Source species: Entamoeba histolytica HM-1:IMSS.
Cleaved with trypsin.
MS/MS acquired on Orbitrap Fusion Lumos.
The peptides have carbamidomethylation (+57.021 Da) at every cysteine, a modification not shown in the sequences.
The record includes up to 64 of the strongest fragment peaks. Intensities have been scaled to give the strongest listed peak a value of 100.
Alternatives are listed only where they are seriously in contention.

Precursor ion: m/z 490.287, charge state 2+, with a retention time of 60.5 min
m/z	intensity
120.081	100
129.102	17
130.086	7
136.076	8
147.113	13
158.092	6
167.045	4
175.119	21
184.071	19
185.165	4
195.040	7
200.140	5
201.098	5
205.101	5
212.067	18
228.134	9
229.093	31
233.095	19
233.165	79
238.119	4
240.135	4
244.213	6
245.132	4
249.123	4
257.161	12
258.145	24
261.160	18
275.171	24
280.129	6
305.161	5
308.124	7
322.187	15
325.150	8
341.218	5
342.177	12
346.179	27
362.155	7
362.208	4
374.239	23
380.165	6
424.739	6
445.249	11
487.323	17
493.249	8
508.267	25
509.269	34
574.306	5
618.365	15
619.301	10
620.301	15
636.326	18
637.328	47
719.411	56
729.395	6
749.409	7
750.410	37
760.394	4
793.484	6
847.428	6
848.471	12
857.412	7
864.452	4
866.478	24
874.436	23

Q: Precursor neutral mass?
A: 978.559 Da. Working: subtract the proton mass 1.00728 from the m/z, then multiply by 2.

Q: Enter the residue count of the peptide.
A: 8 residues.

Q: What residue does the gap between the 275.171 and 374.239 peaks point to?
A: Here the gap is 99.068, a match for valine (V) with its residue mass of 99.068.

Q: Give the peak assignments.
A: y1 = 147.113; y2 = 275.171; y3 = 374.239; y4 = 487.323; y5 = 618.365; y6 = 719.411; y7 = 866.478; b2 = 261.160; b3 = 362.208; b4 = 493.249; y1-H2O = 129.102; y1-NH3 = 130.086; y2-H2O = 257.161; y2-NH3 = 258.145; y7-H2O = 848.471; y7-H2O²⁺ = 424.739; a2 = 233.165; internal VQ-CO = 200.140; internal TM-CO = 205.101; internal VQ = 228.134; internal TM = 233.095; internal ML = 245.132; internal FT = 249.123; internal LVQ = 341.218; internal TML = 346.179; internal FTM-H2O = 362.155; internal FTM = 380.165; internal TMLV = 445.249; immonium F = 120.081

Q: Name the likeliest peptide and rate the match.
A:
  IFTMLVQK: very high
Probably mixed in: NNLQWFR [z=2] - y1 = 175.119; b2 = 229.093; y2 = 322.187; b3 = 342.177; y3 = 508.267; y4 = 636.326; y5 = 749.409